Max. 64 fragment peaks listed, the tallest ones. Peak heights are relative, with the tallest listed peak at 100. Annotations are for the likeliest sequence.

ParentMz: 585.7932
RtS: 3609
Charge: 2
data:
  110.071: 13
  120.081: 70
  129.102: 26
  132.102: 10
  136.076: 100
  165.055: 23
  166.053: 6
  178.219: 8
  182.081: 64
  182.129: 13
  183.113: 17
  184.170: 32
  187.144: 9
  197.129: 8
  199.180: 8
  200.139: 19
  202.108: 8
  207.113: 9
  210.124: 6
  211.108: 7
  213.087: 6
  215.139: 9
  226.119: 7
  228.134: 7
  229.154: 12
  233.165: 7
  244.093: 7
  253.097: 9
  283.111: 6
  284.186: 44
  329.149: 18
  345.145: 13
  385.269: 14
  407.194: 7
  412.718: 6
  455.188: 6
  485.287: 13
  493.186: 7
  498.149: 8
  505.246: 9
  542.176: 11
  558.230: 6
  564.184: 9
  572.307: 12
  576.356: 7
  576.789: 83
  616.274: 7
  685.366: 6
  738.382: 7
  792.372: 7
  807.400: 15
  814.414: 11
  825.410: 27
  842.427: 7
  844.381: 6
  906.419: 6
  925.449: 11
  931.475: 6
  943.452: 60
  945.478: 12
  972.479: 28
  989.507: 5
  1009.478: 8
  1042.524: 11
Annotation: 136.076 -> imm(Y) | 576.789 -> precursor-H2O++ | 120.081 -> imm(F) | 182.081 -> y1+ | 943.452 -> y7+ | 972.479 -> b8-NH3+ | 825.410 -> b7-NH3+ | 200.139 -> a2+ | 329.149 -> y2+ | 814.414 -> y6+ | 1042.524 -> y8+ | 925.449 -> y7-H2O+ | 228.134 -> b2+ | 738.382 -> b6-NH3+ | 211.108 -> b2-NH3+ | 685.366 -> y5+ | 210.124 -> b2-H2O+ | 412.718 -> b7-H2O++ | 989.507 -> b8+
Sequence: QVEERLSFY (99%)
Calculated monoisotopic mass: 1169.5717 Da
Matched intensity: 52%
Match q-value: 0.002
Source protein: Nucleolar protein 56 (NOP56, O00567)
Precursor neutral mass: 1169.572 Da

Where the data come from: The origin of the sample is Homo sapiens. Recorded for this sample: extract: HLA-I bound peptides (immunoprecipitation). Prep note: protease digestion skipped. The instrument in this experiment was Orbitrap Fusion Lumos; ions were fragmented by HCD.